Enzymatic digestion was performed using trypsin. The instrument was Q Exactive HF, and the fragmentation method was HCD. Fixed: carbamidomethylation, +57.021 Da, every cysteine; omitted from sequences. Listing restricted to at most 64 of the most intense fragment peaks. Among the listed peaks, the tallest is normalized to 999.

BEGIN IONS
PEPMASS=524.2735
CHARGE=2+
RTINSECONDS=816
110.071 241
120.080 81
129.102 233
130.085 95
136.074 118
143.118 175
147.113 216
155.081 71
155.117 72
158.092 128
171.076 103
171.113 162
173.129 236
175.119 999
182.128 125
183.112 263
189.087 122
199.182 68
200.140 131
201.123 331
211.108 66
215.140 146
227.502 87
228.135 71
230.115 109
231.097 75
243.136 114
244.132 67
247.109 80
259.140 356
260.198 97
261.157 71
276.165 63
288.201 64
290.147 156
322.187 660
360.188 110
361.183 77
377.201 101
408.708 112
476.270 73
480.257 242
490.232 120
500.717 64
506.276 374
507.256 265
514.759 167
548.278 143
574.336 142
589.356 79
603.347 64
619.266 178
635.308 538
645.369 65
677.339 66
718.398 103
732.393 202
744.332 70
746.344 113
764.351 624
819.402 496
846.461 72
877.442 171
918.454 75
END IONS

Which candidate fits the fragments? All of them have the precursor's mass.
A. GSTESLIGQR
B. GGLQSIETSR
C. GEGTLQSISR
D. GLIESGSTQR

Answer: D
For the b and y ions, the match counts are 1 for A, 2 for B, 1 for C and 6 for D.

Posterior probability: 99%
Fragment ions: y1 = 175.119, y5 = 548.278, y6 = 635.308, y7 = 764.351, y8 = 877.442, b2 = 171.113, y1-NH3 = 158.092, y7-H2O = 746.344, a2 = 143.118